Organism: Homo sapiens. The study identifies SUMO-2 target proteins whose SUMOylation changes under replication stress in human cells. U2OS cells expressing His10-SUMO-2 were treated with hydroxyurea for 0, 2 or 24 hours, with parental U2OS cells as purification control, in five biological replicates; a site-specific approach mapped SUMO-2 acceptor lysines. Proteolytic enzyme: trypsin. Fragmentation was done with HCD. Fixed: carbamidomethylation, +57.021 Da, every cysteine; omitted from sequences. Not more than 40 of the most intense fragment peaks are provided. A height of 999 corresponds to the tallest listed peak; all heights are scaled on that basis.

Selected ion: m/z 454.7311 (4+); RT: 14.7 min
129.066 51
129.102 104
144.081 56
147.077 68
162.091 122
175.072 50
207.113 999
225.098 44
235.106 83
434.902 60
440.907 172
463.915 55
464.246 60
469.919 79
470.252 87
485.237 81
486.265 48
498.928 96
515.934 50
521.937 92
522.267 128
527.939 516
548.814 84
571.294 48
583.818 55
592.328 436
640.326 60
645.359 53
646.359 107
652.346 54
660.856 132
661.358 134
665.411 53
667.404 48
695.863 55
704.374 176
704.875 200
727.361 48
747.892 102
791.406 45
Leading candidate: SFSSSHSLCRHNRIK
Probability correct: 0.99
Modified residues: only the fixed ones
Formula: C75H122N28O23S
Monoisotopic mass: 1814.8958 Da
Precursor error: -0.3 ppm
Protein: Zinc finger protein 532 (ZNF532, Q9HCE3)
Measured neutral mass: 1814.895 Da
Residues whose order the peaks leave open: S1-F2, L8-R10, H11-K15
Interpreted peaks: 667.404 is y5, 548.814 is y8^2, 592.328 is y9^2, 660.856 is y10^2, 440.907 is y10^3, 704.374 is y11^2, 469.919 is y11^3, 747.892 is y12^2, 498.928 is y12^3, 791.406 is y13^2, 527.939 is y13^3, 235.106 is b2, 129.102 is y1-H2O, 583.818 is y9-NH3^2, 652.346 is y10-NH3^2, 695.863 is y11-NH3^2, 207.113 is a2, 147.077 is int SS-CO, 175.072 is int SS, 225.098 is int SH, 470.252 is y11^3+i, 661.358 is y10^2+i, 704.875 is y11^2+i